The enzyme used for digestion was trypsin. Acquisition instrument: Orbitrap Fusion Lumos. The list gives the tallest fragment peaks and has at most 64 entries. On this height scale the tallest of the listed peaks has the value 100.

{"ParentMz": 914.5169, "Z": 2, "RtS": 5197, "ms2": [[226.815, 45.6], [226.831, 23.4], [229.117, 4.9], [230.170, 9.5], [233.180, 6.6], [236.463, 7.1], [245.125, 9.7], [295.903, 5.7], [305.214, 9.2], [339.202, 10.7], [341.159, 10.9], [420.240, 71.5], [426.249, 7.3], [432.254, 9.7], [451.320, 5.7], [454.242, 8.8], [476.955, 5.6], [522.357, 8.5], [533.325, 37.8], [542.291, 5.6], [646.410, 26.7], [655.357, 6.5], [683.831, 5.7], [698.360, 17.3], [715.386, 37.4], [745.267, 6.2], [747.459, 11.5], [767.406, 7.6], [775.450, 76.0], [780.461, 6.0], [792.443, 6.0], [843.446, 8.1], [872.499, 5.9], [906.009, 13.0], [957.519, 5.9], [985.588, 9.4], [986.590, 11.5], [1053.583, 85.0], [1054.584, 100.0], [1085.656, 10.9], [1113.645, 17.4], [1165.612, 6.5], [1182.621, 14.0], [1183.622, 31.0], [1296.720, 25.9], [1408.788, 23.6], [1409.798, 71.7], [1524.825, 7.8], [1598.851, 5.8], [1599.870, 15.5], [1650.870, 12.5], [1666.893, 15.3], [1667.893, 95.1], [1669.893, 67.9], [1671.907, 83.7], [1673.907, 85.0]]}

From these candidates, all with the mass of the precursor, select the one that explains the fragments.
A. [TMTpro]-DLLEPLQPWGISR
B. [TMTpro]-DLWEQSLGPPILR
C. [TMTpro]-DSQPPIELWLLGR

A, i.e. [TMTpro]-DLLEPLQPWGISR. Match counts for b and y ions: 13 for A, 3 for B and 2 for C.

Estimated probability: 0.99
Peak identities:
mz,ion
245.125,y2-NH3
305.214,cleaved tag
339.202,int. PLQ
341.159,int. PWG
420.240,b1
432.254,y4
454.242,int. PWGI
533.325,b2
646.410,b3
698.360,y6-NH3
715.386,y6
747.459,a4
775.450,b4
843.446,y7
872.499,b5
906.009,precursor-NH3++
985.588,b6
986.590,b6 isotope
1053.583,y9
1054.584,y9 isotope
1085.656,a7
1113.645,b7
1182.621,y10
1408.788,y12